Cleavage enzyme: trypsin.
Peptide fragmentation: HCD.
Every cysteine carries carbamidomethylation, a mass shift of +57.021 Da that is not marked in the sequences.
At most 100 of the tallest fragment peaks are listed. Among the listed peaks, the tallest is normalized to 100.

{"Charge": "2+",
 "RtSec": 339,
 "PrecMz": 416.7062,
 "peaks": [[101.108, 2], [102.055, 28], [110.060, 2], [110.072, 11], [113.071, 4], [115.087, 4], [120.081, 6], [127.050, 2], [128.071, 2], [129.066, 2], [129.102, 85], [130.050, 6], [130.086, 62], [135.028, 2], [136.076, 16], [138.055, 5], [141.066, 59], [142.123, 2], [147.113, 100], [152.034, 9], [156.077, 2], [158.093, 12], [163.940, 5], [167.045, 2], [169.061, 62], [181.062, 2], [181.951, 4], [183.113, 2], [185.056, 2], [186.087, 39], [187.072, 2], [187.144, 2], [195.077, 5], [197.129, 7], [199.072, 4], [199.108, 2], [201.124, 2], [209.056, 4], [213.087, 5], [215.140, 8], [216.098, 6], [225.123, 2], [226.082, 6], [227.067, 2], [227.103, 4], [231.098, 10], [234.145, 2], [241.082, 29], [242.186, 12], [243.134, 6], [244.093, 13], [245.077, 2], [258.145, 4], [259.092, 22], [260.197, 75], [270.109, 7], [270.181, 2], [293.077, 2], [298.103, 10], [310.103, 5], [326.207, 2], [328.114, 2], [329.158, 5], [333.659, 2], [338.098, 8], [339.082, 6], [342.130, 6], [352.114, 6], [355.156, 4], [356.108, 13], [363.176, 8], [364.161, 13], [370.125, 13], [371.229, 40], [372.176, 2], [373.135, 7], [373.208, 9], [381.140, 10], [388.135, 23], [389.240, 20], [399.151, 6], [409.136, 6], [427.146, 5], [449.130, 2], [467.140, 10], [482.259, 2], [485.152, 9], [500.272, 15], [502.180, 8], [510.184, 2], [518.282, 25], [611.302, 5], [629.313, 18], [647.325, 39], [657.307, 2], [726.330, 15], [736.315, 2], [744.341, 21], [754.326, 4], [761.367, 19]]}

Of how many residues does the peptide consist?
7 amino acid residues.

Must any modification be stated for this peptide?
None.

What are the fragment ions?
y1	147.113
y1-H2O	129.102
y2	260.197
y1-NH3	130.086
b2-NH3	169.061
y3-H2O	371.229
b2	186.087
y5	647.325
EE-H2O internal	241.082
Imm-E	102.055
y4	518.282
EEE internal	388.135
EE internal	259.092
y6-NH3	744.341
y3	389.240
y6	761.367
y5-H2O	629.313
y4-H2O	500.272
EEE-H2O internal	370.125
NE internal	244.093
y2-H2O	242.186
a2	158.093
b3-NH3	298.103
EE-CO internal	231.098
NEEE internal	502.180
EL-CO internal	215.140
NEE internal	373.135
NE-H2O internal	226.082
EL internal	243.134
NE-CO internal	216.098
b4-NH3	427.146
EEL internal	372.176
EL-H2O internal	225.123
Imm-K	101.108

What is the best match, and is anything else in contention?
ANEEELK
Assignment confidence: 99%

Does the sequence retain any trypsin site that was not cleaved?
No missed cleavages.

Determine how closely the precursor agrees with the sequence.
m/z (calc) = 416.7060; error = +0.5 ppm.

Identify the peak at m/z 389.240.
It is y3 at m/z 389.240: the last 3 residues (ELK), charge 1+.